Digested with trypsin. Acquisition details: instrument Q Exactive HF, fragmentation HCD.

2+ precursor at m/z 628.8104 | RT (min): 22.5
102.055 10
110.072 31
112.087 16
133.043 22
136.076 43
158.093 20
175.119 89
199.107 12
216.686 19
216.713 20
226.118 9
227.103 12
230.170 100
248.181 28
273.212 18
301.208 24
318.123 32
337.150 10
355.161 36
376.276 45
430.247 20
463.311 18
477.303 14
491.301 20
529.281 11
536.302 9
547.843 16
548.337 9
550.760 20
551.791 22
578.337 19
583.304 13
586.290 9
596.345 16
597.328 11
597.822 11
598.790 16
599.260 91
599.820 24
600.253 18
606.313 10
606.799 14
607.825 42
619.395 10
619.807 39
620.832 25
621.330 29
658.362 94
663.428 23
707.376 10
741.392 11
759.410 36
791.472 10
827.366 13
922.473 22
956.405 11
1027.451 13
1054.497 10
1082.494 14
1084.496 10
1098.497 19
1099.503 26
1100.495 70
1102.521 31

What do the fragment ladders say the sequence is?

Given a precursor m/z of 628.8104 and a charge of 2+, the neutral mass equals 1255.606 Da.

y ladder (C-terminus first), start = water + proton (19.018):
y1 175.119: +156.101 = R
y(n) 599.260: +424.141 = residues not identified by this step
y(n) 827.366: +228.106 = tentatively D + L/I, or E + V, or M + P, order unknown
y(n) 956.405: +129.039 = E
What remains between the final y ion and the whole peptide (MH+)? 300.21 = A with the terminal +229.16

For the b series, read from the N-terminus and start from a proton (1.007):
b1 301.208: +300.201 = A with the terminal +229.16
b2 430.247: +129.039 = E
b4 658.362: +228.115 = tentatively D + L/I, or E + V, order unknown
b5 759.410: +101.048 = T
b6 922.473: +163.063 = Y
b7 1082.494: +160.021 = C(+57.02)
Last b ion to whole peptide (MH+, less water): 156.11 = R

So far the sequence reads [TMT6plex]-AE{228.115}TYC[Carbamidomethyl]R, with masses in place of the unread parts.

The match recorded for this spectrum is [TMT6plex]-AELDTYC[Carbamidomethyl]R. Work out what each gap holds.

The gap of 228.115 is LD, calculated 228.111.
Whole peptide: calculated 1255.607 Da, measured 1255.606.

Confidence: confident
Fragment ions:
immonium E: 102.055
immonium R-NH3: 112.087
immonium C(cam): 133.043
immonium Y: 136.076
y1-NH3: 158.093
y1: 175.119
cleaved tag: 230.170
a1: 273.212
b1: 301.208
y2-NH3: 318.123
b2: 430.247
y4: 599.260
parent-H2O 2+: 619.807
b4: 658.362
b5-H2O: 741.392
b5: 759.410
y6: 827.366
b6: 922.473
y7: 956.405
b7: 1082.494